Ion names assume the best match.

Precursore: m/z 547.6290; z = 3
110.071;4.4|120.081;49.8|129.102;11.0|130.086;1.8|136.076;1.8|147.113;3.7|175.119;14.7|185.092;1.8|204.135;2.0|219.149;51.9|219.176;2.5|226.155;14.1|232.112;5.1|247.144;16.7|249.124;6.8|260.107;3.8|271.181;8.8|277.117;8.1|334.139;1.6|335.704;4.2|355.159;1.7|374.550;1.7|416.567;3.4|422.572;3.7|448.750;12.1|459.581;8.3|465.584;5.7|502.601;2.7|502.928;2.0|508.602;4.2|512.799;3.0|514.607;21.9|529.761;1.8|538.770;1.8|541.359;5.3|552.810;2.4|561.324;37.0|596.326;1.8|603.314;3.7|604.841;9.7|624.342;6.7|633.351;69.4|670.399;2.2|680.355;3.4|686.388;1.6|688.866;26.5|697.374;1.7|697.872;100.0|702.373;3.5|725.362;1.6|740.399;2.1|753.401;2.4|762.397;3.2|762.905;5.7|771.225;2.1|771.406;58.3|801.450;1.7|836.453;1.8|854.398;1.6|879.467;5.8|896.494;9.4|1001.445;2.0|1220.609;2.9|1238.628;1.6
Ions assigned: [(175.119, "y1 +R"), (541.359, "y4 +PLR"), (271.181, "y4^2"), (670.399, "y5 +E"), (335.704, "y5^2"), (896.494, "y7 +PE"), (448.750, "y7^2"), (512.799, "y8^2 +K"), (561.324, "y9^2 +P"), (604.841, "y10^2 +S"), (633.351, "y11^2 +G"), (422.572, "y11^3"), (697.872, "y12^2 +E"), (465.584, "y12^3"), (771.406, "y13^2 +F"), (514.607, "y13^3"), (247.144, "b2 +VF"), (879.467, "y7-17"), (552.810, "y9-17^2"), (596.326, "y10-17^2"), (624.342, "y11-18^2"), (688.866, "y12-18^2"), (762.397, "y13-18^2"), (219.149, "a2"), (185.092, "internal-SP"), (226.155, "internal-PK"), (249.124, "internal-FE-28"), (277.117, "internal-FE"), (334.139, "internal-FEG"), (120.081, "immonium F"), (762.905, "y13-18^2+i")]
Possible identities:
1. VFEGSPKPEEPLRR	99%
Mods: none
Molecular formula: C73H117N21O22
Intensity explained: 85%
Backbone bonds with an ion: 10 of 13
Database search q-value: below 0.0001
Protein match: Neutral cholesterol ester hydrolase 1 (Nceh1, Q8BLF1)
Residues: 94-107
Species: Mus musculus
Stretches of unproven order: P8-E9, P11-R13

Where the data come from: The study's record names Homo sapiens and Mus musculus. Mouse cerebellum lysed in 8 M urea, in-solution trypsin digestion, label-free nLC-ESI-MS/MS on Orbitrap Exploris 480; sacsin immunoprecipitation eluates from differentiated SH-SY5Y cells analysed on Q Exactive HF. Experimental condition: strain: C57BL/6; material: cerebellum; genotype: Sacs knockout; extract: whole tissue lysate (8 M urea); method: Orbitrap Exploris 480. Proteolytic enzyme: trypsin. These are HCD spectra.